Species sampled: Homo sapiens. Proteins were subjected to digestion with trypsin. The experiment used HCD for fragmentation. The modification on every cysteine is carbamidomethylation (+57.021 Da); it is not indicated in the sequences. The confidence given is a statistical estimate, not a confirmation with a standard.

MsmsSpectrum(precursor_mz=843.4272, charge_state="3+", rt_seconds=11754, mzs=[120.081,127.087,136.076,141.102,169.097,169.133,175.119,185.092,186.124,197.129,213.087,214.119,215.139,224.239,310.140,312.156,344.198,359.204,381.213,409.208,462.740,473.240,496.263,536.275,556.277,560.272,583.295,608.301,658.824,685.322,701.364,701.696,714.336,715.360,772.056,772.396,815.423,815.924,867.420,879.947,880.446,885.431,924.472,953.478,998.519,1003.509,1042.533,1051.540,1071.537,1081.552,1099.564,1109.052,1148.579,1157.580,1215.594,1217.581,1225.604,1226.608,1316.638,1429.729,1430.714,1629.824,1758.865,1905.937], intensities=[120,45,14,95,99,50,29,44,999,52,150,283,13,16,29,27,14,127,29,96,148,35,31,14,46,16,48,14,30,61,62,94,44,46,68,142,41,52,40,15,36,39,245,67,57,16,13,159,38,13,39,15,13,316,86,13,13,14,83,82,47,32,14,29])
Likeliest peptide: NVPDPVFESILTGSFPLMSHPSR with an M+1 precursor [0.90]
Theoretical neutral mass: 2526.2577 Da; Explained intensity: 84%; Bonds covered: 16 of 22; Protein: G patch domain-containing protein 2 (GPATCH2, Q9NW75); Neutral mass: 2527.260 Da (M+1 peak)
Fragment annotation: 120.081 = immonium F, 169.133 = internal-VP-CO, 175.119 = y1+, 185.092 = internal-PS, 186.124 = a2+, 197.129 = internal-VP, 213.087 = internal-PD, 214.119 = b2+, 215.139 = internal-LT, 310.140 = internal-PDP, 312.156 = internal-VPD, 344.198 = internal-PVF, 359.204 = y3+, 409.208 = internal-VPDP, 462.740 = y8++, 473.240 = internal-PVFE, 496.263 = y4+, 536.275 = y9++, 556.277 = internal-PDPVF, 560.272 = internal-PVFES, 583.295 = y5+, 608.301 = y11++, 658.824 = y12++, 685.322 = internal-PDPVFE, 714.336 = y6+, 715.360 = y13++, 772.056 = y21+++, 772.396 = y21+++ M+1, 815.423 = y15++, 815.924 = y15++ M+1, 879.947 = y16++, 880.446 = y16++ M+1, 924.472 = y8+, 953.478 = y17++, 1042.533 = y19-H2O++, 1051.540 = y19++, 1071.537 = y9+, 1109.052 = y20++, 1148.579 = y21-H2O++, 1157.580 = y21++, 1215.594 = y11+, 1316.638 = y12+, 1429.729 = y13+, 1905.937 = y17+